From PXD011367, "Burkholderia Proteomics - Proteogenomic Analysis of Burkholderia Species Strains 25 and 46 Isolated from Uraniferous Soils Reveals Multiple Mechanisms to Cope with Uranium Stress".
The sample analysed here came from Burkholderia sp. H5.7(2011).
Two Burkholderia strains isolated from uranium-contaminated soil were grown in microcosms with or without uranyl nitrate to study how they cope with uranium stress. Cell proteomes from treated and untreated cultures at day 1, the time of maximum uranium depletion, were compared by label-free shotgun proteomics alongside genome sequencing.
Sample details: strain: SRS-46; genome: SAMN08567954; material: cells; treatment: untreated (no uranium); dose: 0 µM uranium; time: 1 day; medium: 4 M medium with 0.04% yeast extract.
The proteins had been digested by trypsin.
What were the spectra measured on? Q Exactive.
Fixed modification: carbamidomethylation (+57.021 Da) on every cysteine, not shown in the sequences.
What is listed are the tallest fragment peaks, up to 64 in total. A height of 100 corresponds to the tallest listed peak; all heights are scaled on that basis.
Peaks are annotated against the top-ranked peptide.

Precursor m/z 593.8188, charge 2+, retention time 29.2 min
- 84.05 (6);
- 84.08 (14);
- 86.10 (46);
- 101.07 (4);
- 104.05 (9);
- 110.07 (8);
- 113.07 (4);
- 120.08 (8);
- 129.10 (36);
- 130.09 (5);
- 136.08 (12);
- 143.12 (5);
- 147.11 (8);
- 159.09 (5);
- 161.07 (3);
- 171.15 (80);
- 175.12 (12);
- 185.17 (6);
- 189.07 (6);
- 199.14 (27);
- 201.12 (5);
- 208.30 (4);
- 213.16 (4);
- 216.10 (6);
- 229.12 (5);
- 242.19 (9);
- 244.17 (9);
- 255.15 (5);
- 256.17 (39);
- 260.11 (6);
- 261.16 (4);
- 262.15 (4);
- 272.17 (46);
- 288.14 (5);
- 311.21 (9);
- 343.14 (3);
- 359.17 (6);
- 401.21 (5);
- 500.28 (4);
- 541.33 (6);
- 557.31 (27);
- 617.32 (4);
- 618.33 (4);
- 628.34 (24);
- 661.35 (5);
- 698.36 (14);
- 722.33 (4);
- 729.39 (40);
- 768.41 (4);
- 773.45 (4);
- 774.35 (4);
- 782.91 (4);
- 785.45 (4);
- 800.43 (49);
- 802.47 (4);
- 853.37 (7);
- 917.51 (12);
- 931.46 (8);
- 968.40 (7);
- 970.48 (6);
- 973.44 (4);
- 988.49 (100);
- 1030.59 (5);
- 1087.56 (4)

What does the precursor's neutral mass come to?
Take the m/z, subtract 1.00728, multiply what remains by 2, and you get 1185.623 Da.

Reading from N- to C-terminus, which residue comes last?
Arginine, written R.

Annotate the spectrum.
- 84.05: immonium E-H2O
- 104.05: immonium M
- 161.07: int. GM-CO
- 171.15: a2
- 175.12: y1
- 189.07: int. GM
- 199.14: b2
- 201.12: int. VE-CO
- 229.12: int. VE
- 255.15: y2-NH3
- 256.17: b3
- 260.11: int. GMA
- 272.17: y2
- 288.14: int. VGM
- 401.21: y3
- 500.28: y4
- 557.31: y5
- 628.34: y6
- 729.39: y7
- 768.41: b9-H2O
- 800.43: y8
- 931.46: y9
- 970.48: y10-H2O
- 988.49: y10
- 1087.56: y11

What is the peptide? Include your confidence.
VVGMATAGVEPR (confident)

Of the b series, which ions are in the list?
b2 and b3.

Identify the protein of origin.
Beta-ketoadipyl CoA thiolase (WJ68_08500, A0ABD4E5J2, Burkholderia ubonensis), residues 281 to 292; it is shared, with other genes numbering 10.